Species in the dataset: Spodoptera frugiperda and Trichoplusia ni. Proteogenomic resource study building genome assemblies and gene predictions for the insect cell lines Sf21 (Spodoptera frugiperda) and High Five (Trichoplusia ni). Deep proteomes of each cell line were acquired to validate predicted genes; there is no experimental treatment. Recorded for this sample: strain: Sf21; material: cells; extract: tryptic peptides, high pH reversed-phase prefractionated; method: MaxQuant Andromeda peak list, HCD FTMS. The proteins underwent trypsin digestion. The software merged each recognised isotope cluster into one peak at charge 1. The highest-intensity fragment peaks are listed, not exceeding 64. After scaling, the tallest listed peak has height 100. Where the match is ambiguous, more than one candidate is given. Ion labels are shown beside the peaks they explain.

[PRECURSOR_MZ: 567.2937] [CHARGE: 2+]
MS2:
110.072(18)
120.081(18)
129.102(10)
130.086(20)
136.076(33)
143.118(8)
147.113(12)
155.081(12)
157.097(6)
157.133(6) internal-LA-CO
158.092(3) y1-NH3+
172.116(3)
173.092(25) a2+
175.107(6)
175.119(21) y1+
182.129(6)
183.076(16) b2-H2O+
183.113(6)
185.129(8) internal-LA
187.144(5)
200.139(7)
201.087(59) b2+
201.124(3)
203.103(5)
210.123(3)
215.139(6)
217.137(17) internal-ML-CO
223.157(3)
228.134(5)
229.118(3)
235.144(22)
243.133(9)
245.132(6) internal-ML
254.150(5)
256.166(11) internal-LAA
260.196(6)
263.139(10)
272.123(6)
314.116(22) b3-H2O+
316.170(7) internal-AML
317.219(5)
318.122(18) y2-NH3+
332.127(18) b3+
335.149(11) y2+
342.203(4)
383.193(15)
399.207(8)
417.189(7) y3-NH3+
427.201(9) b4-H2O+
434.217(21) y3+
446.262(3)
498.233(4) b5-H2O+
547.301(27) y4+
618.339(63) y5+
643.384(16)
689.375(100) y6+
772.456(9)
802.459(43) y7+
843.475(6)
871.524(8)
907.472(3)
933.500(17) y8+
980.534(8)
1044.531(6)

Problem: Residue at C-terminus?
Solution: Arginine [R].

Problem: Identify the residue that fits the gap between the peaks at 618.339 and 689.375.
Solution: The two peaks differ by 71.036; this matches alanine (A), residue mass 71.037.

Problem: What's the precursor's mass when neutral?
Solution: 1132.573 Da, i.e. (m/z − 1.00728) × 2.

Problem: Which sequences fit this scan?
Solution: EAMLAALVC(cam)R
Confidence: secure